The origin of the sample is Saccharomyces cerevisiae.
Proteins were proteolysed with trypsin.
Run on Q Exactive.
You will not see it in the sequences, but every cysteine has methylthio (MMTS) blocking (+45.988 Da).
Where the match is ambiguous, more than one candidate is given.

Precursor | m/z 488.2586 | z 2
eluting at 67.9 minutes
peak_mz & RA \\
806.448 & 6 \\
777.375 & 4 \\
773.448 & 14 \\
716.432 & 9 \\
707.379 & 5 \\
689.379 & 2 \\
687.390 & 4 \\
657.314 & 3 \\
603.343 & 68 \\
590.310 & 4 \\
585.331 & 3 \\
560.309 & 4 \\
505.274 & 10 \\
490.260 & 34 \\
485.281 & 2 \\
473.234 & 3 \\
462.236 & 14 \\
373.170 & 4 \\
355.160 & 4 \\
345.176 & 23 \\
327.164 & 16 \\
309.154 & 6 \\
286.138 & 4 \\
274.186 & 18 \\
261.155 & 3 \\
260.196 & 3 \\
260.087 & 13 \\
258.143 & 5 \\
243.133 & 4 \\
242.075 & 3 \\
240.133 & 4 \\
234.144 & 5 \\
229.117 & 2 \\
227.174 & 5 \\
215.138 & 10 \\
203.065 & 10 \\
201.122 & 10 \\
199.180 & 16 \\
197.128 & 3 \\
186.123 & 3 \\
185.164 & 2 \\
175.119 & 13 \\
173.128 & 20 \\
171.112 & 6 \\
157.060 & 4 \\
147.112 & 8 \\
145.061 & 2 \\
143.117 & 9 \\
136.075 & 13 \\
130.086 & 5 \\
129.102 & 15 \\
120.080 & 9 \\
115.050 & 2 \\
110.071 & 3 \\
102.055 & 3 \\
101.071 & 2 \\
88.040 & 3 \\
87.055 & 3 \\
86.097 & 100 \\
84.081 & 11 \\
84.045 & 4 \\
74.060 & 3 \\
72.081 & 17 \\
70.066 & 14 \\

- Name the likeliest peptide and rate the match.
  SN(+0.98)GIISEVR
Confidence: near certain

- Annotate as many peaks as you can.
    175.119 y1
  274.186 y2
  490.260 y4
  603.343 y5
  716.432 y6
  773.448 y7
  203.065 b2
  260.087 b3
  373.170 b4
  473.234 y4-NH3
  585.331 y5-H2O
  242.075 b3-H2O
  355.160 b4-H2O
  345.176 a4
  143.117 int. GI-CO
  171.112 int. GI
  173.128 int. IS-CO
  199.180 int. II-CO
  201.122 int. IS
  227.174 int. II
  229.117 int. EV
  286.138 int. N(+0.98)GI
  72.081 immonium V
  84.045 immonium E-H2O
  86.097 immonium L/I
  102.055 immonium E